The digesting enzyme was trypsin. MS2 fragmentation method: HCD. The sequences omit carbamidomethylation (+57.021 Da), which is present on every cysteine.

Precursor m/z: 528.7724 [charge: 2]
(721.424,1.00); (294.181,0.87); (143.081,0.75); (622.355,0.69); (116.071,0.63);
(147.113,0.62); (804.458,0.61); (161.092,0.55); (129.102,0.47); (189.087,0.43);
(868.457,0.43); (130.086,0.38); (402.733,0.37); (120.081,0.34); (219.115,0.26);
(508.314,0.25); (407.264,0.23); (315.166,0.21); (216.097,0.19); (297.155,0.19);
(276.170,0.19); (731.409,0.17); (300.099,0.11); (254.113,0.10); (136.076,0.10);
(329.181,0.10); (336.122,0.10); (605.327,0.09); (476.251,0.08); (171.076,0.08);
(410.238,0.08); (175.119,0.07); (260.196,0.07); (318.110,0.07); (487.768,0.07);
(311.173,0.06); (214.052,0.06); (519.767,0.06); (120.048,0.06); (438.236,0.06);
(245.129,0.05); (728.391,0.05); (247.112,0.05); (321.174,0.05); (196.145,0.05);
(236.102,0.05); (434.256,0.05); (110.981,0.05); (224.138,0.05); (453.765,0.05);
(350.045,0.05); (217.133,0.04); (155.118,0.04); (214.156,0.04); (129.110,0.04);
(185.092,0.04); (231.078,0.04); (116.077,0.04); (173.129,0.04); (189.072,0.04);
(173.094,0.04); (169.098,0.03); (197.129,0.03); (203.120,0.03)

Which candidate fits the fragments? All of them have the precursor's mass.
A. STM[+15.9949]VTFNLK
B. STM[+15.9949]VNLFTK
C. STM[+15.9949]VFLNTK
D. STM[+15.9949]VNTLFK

D, STM[+15.9949]VNTLFK. Number of matched b and y ions: 7 for A, 7 for B, 6 for C and 9 for D.

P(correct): 0.99
Interpreted peaks:
721.42: y6
294.18: y2
622.36: y5
147.11: y1
804.46: y7-CH4SO
161.09: a2
129.10: y1-H2O
189.09: b2
868.46: y7
130.09: y1-NH3
120.08: F immonium
219.12: internal M[+15.9949]V-CO
508.31: y4
407.26: y3
315.17: internal VNT
216.10: internal NT
297.16: internal VNT-H2O
276.17: y2-H2O
329.18: internal NTL
336.12: b3
605.33: y5-NH3
476.25: y8-H2O²⁺
171.08: b2-H2O
318.11: b3-H2O
311.17: internal NTL-H2O
519.77: parent-H2O²⁺
247.11: internal M[+15.9949]V